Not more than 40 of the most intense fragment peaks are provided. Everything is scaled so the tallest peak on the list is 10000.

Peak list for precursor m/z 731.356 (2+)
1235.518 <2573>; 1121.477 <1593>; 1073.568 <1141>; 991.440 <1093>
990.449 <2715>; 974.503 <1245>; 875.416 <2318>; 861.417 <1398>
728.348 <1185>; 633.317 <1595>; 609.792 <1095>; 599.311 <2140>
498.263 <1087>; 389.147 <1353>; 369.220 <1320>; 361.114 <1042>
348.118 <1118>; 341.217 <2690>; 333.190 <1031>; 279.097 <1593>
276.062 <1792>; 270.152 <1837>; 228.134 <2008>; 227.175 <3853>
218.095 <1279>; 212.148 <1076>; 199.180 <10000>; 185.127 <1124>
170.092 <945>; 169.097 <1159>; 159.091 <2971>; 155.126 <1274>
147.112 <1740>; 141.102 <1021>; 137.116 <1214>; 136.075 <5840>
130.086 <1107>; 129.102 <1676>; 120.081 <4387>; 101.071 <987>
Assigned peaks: immonium F (120.08), y1-H2O (137.12), y1 (155.13), a2 (199.18), b2 (227.18), int. LN (228.13), y2 (270.15), b3 (341.22), int. NMD (361.11), y3 (369.22), y4 (498.26), y5 (599.31), y6 (728.35), y7 (875.42), y8 (990.45), y9 (1121.48), y10 (1235.52)
Best candidate: ILNMDFETEVDK[+8.0142]
Assignment confidence: 0.99
Modified residues: a heavy SILAC label on K12 | Monoisotopic mass: 1460.6948 Da | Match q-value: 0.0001 | Species: Homo sapiens | Precursor neutral mass: 1460.697 Da | Order not shown by the fragments: none

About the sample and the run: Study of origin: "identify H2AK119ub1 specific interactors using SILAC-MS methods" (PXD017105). Origin (species): Homo sapiens. Sample details: strain: HEK293T; material: nuclear extract pull-down; extract: mononucleosome pull-down, in-gel digest; bait: H2AK119ub1 mononucleosome and unmodified H2A mononucleosome mixed. Protease used: trypsin. These are HCD spectra acquired on Q Exactive.